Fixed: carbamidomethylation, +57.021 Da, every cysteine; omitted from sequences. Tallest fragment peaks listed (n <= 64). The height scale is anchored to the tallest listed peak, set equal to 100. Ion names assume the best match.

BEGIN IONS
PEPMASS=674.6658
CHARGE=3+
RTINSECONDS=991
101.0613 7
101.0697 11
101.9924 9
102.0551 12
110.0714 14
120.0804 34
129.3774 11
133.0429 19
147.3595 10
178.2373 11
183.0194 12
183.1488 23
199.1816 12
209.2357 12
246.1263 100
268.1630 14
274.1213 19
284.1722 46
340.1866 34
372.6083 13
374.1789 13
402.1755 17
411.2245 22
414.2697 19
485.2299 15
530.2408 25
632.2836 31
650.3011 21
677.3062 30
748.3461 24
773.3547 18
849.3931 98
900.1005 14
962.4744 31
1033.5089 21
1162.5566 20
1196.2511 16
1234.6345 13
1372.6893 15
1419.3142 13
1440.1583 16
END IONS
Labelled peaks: 284.17 y2 +HK | 530.24 y4 +MD | 677.31 y5 +F | 748.35 y6 +A | 849.39 y7 +T | 962.47 y8 +I | 1033.51 y9 +A | 1162.56 y10 +E | 1372.69 y12 +PL | 274.12 b2 +CL | 402.18 b3 +Q | 650.30 b5 +TF | 632.28 b5-H2O | 133.04 a1 | 246.13 a2 | 340.19 internal PLE | 411.22 internal PLEA | 101.07 imm Q | 102.06 imm E | 110.07 imm H | 120.08 imm F
Call: CLQTFPLEAITAFMDHK
Assignment confidence: firm
PTMs: only the fixed ones | Chemical formula: C91H140N22O26S2 | Precursor mass error: +0.3 ppm | Matched intensity: 71% | Backbone bonds with an ion: 11 of 16 | Order not fixed by the main ion series: C1-L2, T4-F5, P6-L7, M14-D15, H16-K17

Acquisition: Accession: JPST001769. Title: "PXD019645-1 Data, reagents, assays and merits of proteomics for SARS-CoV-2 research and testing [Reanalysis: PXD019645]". Proteins were proteolysed with trypsin. Instrument: Orbitrap Fusion Lumos.